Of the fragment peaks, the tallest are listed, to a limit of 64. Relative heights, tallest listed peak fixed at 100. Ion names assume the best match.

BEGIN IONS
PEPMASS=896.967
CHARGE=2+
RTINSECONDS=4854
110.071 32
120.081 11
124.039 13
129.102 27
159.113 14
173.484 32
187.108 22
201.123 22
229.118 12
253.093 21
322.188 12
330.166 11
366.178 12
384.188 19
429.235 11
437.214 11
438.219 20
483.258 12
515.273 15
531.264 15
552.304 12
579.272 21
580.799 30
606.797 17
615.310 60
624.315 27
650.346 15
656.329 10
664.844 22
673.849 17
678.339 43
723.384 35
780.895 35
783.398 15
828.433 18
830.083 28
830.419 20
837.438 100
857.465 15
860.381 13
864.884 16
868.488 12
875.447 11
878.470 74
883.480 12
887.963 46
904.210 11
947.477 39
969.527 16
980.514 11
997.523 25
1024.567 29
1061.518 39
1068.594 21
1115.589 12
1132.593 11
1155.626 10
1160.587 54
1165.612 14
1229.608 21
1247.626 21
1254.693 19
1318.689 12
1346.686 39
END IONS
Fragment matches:
m/z 1115.589: y(11)
m/z 579.272: b(5)
m/z 678.339: b(6)
m/z 947.477: b(9)
m/z 1061.518: b(10)
m/z 531.264: b(10)++
m/z 1160.587: b(11)
m/z 580.799: b(11)++
m/z 1247.626: b(12)
m/z 624.315: b(12)++
m/z 1346.686: b(13)
m/z 673.849: b(13)++
m/z 723.384: b(14)++
m/z 780.895: b(15)++
m/z 837.438: b(16)++
m/z 330.166: y(3)-H2O
m/z 429.235: y(4)-H2O
m/z 515.273: b(5)-CH4SO
m/z 883.480: b(9)-CH4SO
m/z 997.523: b(10)-CH4SO
m/z 1229.608: b(12)-H2O
m/z 615.310: b(12)-H2O++
m/z 664.844: b(13)-H2O++
m/z 650.346: a(6)
m/z 1132.593: a(11)
m/z 1318.689: a(13)
m/z 887.963: prec-H2O++
m/z 159.113: int(VS-CO)
m/z 187.108: int(VS)
m/z 201.123: int(DL-CO)
m/z 229.118: int(DL)
m/z 384.188: int(PTAN)
m/z 483.258: int(PTANV)
m/z 120.081: F immonium
Proposed peptides:
* GM[Oxidation]AFRVPTANVSVVDLT [firm, 99%]
Modified residues: oxidation on M2
Cleavages seen: 10 of 16
From protein: Glyceraldehyde-3-phosphate dehydrogenase (GAPDH, P04406)
Residues: 230-246
Measured neutral mass: 1791.919 Da
Order taken from the database: G1-R5, P7-A9

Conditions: Sample organism: Homo sapiens. The sample: run type: fraction series; strain: SK-N-MC expressing HLA-A*02:01; material: cells; health: Ewing sarcoma; treatment: interferon gamma; dose: 100 IU/mL; time: 24 h; extract: HLA class I peptides (bb7.2 immunoprecipitation); fraction: 9. Enzyme: none (no digestion step). MS2 spectra: HCD, acquired on Orbitrap Fusion.